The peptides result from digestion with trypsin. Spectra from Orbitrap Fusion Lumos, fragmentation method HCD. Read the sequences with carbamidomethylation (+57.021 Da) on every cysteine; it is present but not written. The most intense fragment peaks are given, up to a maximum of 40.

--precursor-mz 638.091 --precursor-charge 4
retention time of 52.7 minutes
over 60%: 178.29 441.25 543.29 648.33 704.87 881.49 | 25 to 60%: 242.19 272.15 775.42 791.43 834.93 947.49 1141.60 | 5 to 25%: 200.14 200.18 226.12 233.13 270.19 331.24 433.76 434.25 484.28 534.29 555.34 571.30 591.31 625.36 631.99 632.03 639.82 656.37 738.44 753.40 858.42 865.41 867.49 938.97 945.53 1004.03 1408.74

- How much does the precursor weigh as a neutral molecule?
  Neutral mass: 2548.335 Da; formula: (m/z − 1.00728) × 4.

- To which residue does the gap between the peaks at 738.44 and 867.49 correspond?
  Between the peaks lies a gap of 129.05, matching glutamate (E), for which the residue mass is 129.04.

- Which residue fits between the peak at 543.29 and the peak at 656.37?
  The residue mass of leucine or isoleucine (L/I) is 113.08, which matches the gap of 113.08.

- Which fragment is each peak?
  * 543.29 = y_5
* 272.15 = y_5^2+
* 656.37 = y_6 +L
* 881.49 = y_8 +PQ
* 441.25 = y_8^2+
* 1141.60 = y_10 +PY
* 571.30 = y_10^2+
* 625.36 = b_5
* 738.44 = b_6 +L
* 867.49 = b_7 +E
* 434.25 = b_7^2+
* 534.29 = b_9^2+ +AE
* 591.31 = b_10^2+ +N
* 648.33 = b_11^2+ +N
* 1408.74 = b_12 +L
* 704.87 = b_12^2+
* 753.40 = b_13^2+ +P
* 834.93 = b_14^2+ +Y
* 947.49 = b_16^2+ +PQ
* 631.99 = b_16^3+
* 1004.03 = b_17^2+ +L
* 639.82 = b_11-NH3^2+
* 938.97 = b_16-NH3^2+
* 226.12 = internal PQ

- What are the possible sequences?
  RHFLALEAENNLPYPQLPAEAR, 99%

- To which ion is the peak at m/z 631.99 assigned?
  m/z 631.99 is assigned as b_16^3+, that is, the first 16 residues (RHFLALEAENNLPYPQ), charge 3+.

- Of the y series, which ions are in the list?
  y5, y6, y8 and y10.